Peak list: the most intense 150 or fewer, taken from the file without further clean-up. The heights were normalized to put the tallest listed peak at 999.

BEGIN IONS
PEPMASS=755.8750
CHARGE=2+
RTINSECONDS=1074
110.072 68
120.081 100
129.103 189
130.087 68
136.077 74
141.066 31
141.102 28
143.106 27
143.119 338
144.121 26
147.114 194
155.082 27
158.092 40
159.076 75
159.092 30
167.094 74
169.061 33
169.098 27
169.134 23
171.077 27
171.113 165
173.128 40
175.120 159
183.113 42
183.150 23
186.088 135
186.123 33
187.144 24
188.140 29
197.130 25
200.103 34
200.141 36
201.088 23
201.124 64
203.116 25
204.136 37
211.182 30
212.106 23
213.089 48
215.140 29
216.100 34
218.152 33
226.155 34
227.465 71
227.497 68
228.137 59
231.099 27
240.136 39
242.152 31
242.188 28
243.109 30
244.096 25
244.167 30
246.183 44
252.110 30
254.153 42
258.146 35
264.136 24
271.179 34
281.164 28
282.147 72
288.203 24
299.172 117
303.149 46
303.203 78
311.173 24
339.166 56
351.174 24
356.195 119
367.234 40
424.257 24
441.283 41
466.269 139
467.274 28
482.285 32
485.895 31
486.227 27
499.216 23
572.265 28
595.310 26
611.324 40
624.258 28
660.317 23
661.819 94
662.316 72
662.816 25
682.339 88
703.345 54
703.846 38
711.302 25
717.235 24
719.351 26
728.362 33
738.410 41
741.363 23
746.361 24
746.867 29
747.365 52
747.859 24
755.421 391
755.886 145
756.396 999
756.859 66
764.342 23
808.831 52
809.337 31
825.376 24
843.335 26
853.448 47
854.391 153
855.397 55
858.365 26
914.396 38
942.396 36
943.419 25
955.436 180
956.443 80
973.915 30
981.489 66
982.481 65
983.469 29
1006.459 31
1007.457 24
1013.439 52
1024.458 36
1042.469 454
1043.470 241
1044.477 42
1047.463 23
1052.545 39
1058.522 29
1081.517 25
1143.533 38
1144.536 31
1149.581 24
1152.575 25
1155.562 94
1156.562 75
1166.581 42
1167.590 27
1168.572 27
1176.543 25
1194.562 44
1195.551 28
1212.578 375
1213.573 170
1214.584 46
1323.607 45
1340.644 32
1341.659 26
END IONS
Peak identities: 129.103: y1-H2O, 130.087: y1-NH3, 136.077: immonium Y, 143.119: a2, 144.121: a2 isotope, 147.114: y1, 158.092: QG-CO internal, 171.113: b2, 173.128: LS-CO internal, 183.113: LS-H2O internal, 186.088: QG internal, 201.124: LS internal, 240.136: GLS-H2O internal, 242.152: LQ internal, 246.183: y2, 258.146: GLS internal, 271.179: a3, 281.164: b3-H2O, 282.147: b3-NH3, 299.172: b3, 303.203: y3, 339.166: b4-NH3, 356.195: b4, 466.269: y4, 467.274: y4 isotope, 595.310: y5, 661.819: y12-H2O++, 662.316: y12-H2O++ isotope, 662.816: y12-H2O++ 2nd isotope, 682.339: y6, 746.867: prec-H2O++, 747.365: prec-NH3++, 854.391: y7, 855.397: y7 isotope, 955.436: y8, 956.443: y8 isotope, 1024.458: y9-H2O, 1042.469: y9, 1043.470: y9 isotope, 1044.477: y9 2nd isotope, 1155.562: y10, 1156.562: y10 isotope, 1194.562: y11-H2O, 1195.551: y11-NH3, 1212.578: y11, 1213.573: y11 isotope, 1214.584: y11 2nd isotope, 1323.607: y12-NH3, 1340.644: y12
Assignment: GLQGLSTD[+57.0215]SEYGVK
Probability: 90%
Runners-up: -
Modifications: carbamidomethylation on D8; Mass error: +2.9 ppm; Order not fixed by the main ion series: G1-L2

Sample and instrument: Proteins were digested with trypsin. Mass spectrometer Q Exactive HF, fragmentation HCD.